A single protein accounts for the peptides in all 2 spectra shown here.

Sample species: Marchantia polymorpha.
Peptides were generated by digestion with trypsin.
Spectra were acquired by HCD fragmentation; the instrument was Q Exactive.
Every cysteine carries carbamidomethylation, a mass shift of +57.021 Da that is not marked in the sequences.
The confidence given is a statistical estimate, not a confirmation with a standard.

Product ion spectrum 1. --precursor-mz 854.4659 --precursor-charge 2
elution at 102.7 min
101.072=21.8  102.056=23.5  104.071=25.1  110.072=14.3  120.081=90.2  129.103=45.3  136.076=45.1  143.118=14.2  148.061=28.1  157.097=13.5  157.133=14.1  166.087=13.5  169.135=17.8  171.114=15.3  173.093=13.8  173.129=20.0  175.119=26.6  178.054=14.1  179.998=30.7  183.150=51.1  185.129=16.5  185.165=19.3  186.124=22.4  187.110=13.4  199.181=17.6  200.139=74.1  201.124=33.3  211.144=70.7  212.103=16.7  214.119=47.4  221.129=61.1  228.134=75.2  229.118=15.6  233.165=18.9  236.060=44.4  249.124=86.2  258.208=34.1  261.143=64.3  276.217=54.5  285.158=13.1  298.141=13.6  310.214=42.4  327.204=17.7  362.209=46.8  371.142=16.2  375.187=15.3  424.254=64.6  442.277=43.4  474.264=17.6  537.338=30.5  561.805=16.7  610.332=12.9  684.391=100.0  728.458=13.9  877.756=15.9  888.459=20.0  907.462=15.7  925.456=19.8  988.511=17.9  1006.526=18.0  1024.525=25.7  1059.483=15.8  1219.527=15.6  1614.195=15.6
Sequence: TFLFTSLDVPLVNLE (high)
Ions assigned: 102.056 [E immonium]; 120.081 [F immonium]; 148.061 [y_1]; 221.129 [a_2]; 249.124 [b_2]; 261.143 [y_2]; 310.214 [internal VPL]; 327.204 [internal LVN]; 362.209 [b_3]; 375.187 [y_3]; 424.254 [internal PLVN]; 474.264 [y_4]; 537.338 [internal PLVNL]; 610.332 [b_5]; 684.391 [y_6]; 907.462 [b_8-18]; 925.456 [b_8]; 1006.526 [b_9-18]; 1024.525 [b_9]

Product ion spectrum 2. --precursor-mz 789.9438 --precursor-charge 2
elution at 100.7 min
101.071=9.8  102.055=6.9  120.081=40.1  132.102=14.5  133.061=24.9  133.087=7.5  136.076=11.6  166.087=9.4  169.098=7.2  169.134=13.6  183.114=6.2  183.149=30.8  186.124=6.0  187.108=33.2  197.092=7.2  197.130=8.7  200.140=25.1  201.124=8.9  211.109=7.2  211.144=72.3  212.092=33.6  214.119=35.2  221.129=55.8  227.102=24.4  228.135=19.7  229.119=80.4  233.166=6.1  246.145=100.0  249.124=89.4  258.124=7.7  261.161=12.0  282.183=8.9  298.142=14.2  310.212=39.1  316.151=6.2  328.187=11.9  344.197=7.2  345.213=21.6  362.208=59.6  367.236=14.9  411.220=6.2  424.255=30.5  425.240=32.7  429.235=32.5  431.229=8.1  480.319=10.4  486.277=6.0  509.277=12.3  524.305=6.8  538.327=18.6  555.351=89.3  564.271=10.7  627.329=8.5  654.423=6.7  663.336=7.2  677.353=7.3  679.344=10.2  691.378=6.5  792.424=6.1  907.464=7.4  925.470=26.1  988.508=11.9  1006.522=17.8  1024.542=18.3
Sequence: TFLFTSLDVPLVNL (high)
Ions assigned: 120.081 [F immonium]; 132.102 [y_1]; 169.134 [internal VP-28]; 183.114 [internal SL-18]; 183.149 [internal PL-28]; 186.124 [internal VN-28]; 197.130 [internal VP]; 201.124 [internal SL]; 211.144 [internal PL]; 214.119 [internal VN]; 221.129 [a_2]; 228.135 [y_2-18]; 229.119 [y_2-17]; 233.166 [internal FL-28]; 246.145 [y_2]; 249.124 [b_2]; 261.161 [internal FL]; 298.142 [internal SLD-18]; 310.212 [internal VPL]; 316.151 [internal SLD]; 328.187 [y_3-17]; 344.197 [b_3-18]; 345.213 [y_3]; 362.208 [b_3]; 424.255 [internal PLVN]; 425.240 [internal LDVP]; 509.277 [b_4]; 538.327 [y_5-17]; 555.351 [y_5]; 654.423 [y_6]; 679.344 [b_6-18]; 792.424 [b_7-18]; 907.464 [b_8-18]; 925.470 [b_8]; 1006.522 [b_9-18]; 1024.542 [b_9]

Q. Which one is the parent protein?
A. Coatomer subunit gamma (AXG93_2839s1150, A0A176VDS9).

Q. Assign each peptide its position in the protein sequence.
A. TFLFTSLDVPLVNL (553-566), TFLFTSLDVPLVNLE (553-567).

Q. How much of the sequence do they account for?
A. 15/891 residues (2%).